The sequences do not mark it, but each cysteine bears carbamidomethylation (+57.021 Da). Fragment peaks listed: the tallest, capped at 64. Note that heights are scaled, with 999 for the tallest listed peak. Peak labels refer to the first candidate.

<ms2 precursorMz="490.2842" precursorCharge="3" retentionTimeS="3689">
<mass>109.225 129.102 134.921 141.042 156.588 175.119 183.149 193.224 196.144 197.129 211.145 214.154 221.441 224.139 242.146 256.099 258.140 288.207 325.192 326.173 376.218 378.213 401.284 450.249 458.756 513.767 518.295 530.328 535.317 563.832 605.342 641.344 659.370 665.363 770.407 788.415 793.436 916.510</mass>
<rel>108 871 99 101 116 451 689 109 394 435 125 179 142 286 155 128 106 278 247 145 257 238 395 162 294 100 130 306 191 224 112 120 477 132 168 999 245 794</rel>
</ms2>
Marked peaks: y_1 +R = 175.119; y_2 +L = 288.207; y_3 +I = 401.284; y_4 +E = 530.328; y_5 +E = 659.370; y_6 +E = 788.415; y_7 +K = 916.510; y_7 2+ = 458.756; y_9 2+ +PI = 563.832; y_9 3+ = 376.218; b_2 +QL = 242.146; y_6-H2O = 770.407; y_7-NH3 2+ = 450.249; y_10-H2O 2+ = 605.342; b_2-H2O = 224.139; b_3-H2O = 325.192; b_3-NH3 = 326.173; b_5-H2O = 535.317; b_7-NH3 = 793.436; a_2 = 214.154; PI-CO internal = 183.149; PI internal = 211.145
Proposed sequence: QLTPIKEEEILR
Estimated confidence: 99%
Modified residues: none
Formula: C65H113N17O21
Theoretical neutral mass: 1467.8297 Da
Error: +0.7 ppm
Cleavages seen: 9 of 11
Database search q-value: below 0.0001
Source protein: Aspartokinase (SPD_0377, A0A0H2ZN74)
Protein's organism: Streptococcus pneumoniae
Measured neutral mass: 1467.831 Da

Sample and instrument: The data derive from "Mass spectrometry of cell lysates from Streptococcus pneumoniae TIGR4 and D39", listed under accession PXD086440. The study covers Streptococcus pneumoniae TIGR4 and Streptococcus pneumoniae D39. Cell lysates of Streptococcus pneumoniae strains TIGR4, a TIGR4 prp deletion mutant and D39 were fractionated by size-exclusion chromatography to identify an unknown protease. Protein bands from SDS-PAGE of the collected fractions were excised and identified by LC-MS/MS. Protease: trypsin. The instrument in this experiment was Q Exactive HF.